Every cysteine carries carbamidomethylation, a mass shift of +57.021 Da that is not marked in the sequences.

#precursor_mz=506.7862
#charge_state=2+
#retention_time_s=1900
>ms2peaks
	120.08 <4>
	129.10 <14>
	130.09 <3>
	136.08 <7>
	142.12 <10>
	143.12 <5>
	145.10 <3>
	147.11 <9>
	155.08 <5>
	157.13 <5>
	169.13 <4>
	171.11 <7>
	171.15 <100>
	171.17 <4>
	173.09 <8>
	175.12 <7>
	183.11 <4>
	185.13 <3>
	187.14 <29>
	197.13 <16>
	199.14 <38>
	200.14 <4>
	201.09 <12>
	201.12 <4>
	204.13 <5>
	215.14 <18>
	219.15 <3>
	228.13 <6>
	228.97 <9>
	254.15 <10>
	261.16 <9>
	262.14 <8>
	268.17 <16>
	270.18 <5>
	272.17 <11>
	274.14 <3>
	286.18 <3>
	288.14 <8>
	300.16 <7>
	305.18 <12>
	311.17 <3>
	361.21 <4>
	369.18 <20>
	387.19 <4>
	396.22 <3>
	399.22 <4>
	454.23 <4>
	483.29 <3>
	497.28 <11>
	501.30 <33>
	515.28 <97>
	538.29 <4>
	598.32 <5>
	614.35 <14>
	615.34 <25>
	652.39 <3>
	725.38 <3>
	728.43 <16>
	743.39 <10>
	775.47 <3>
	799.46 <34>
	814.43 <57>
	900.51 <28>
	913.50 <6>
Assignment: VVAEVPGVDK (99%)
Modifications: none | Calculated mass: 1011.5601 Da | Precursor error: -2.2 ppm | Share of listed intensity explained: 57% | Bond coverage: 8 of 9 | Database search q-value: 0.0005 | Neutral mass: 1011.558 Da
Explained peaks: 147.11 = y1 +K; 262.14 = y2 +D; 361.21 = y3 +V; 515.28 = y5 +PG; 614.35 = y6 +V; 743.39 = y7 +E; 814.43 = y8 +A; 913.50 = y9 +V; 199.14 = b2 +VV; 270.18 = b3 +A; 399.22 = b4 +E; 129.10 = y1-H2O; 130.09 = y1-NH3; 497.28 = y5-H2O; 725.38 = y7-H2O; 171.15 = a2; 143.12 = internal VA-CO; 155.08 = internal PG; 169.13 = internal VP-CO; 171.11 = internal VA; 173.09 = internal AE-CO; 197.13 = internal VP; 201.09 = internal AE; 254.15 = internal VPG; 300.16 = internal VAE; 369.18 = internal PGVD

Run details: Recorded for this sample: organism: Metallosphaera javensis and Candidatus Micrarchaeota ARM-1; material: whole cells; treatment: co-culture with symbiont ARM-1. The protease used was trypsin. Instrument: Orbitrap Exploris 480 (fragmentation by HCD).